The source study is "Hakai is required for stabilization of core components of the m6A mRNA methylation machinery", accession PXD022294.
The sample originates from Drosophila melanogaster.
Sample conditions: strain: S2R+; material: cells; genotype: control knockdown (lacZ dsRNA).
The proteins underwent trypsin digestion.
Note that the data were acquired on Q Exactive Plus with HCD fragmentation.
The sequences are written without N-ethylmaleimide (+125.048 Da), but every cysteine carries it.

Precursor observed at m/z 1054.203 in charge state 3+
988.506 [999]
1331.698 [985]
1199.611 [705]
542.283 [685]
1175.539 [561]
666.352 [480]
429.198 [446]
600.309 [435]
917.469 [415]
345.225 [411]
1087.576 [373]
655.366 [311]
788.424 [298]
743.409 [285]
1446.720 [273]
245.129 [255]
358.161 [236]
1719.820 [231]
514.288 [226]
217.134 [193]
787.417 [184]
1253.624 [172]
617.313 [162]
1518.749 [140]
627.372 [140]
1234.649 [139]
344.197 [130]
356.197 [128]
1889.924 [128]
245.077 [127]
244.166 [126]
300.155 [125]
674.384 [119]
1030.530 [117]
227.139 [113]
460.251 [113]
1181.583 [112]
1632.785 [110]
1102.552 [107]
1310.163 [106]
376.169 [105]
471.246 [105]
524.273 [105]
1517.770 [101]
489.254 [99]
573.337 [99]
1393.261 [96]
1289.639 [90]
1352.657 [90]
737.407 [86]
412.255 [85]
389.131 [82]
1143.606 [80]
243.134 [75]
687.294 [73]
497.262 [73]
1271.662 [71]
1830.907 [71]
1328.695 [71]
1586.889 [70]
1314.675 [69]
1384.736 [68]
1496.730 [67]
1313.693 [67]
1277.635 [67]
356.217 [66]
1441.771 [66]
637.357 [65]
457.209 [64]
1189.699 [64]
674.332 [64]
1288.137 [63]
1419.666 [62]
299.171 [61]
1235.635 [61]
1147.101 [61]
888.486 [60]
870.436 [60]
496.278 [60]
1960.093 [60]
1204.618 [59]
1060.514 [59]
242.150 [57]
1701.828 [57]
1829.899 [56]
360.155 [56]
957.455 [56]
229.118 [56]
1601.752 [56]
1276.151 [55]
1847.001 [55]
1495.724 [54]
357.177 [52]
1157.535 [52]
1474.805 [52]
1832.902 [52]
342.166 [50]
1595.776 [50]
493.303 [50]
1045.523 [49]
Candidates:
1. ALDEILPFMLQGLSDADPFVAENTLDGLR (high)
PTMs: none
Monoisotopic mass: 3159.5798 Da
Matched intensity: 67%
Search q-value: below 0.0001
Source protein: Lethal (3) 80Fj, isoform A (l(3)80Fj, Q7PLL6)
Location: 1998-2026
Taxon: Drosophila melanogaster
Neutral mass: 3159.587 Da
Order not fixed by the main ion series: A1-D3, P7-M9, G27-R29
Explained peaks: y3 at 345.23; y4 at 460.25; y5 at 573.34; y6 at 674.38; y7 at 788.42; y8 at 917.47; y9 at 988.51; y10 at 1087.58; y11 at 1234.65; y12 at 1331.70; y12++ at 666.35; y13 at 1446.72; y14 at 1517.77; y15 at 1632.79; y16 at 1719.82; y17 at 1832.90; y18 at 1889.92; y23++ at 1253.62; y24++ at 1310.16; b3 at 300.16; b4 at 429.20; b5 at 542.28; b6 at 655.37; b9 at 1030.53; b10 at 1143.61; b11 at 1271.66; b12 at 1328.70; b13 at 1441.77; b17 at 1829.90; y12-H2O at 1313.69; y12-NH3 at 1314.68; b5-H2O at 524.27; b6-H2O at 637.36; a5 at 514.29; a6 at 627.37; internal PF-CO at 217.13; internal LD at 229.12; internal LQ at 242.15; internal EI at 243.13; internal DE at 245.08; internal PF at 245.13; internal LQG at 299.17; internal PFV at 344.20; internal EIL at 356.22; internal LDE at 358.16; internal DPF at 360.16; internal PFM at 376.17; internal SDAD at 389.13; internal LQGL at 412.26; internal LDEI at 471.25; internal LPFM at 489.25; internal PFMLQ at 617.31; internal PFMLQG at 674.33; b17 iso1 at 1830.91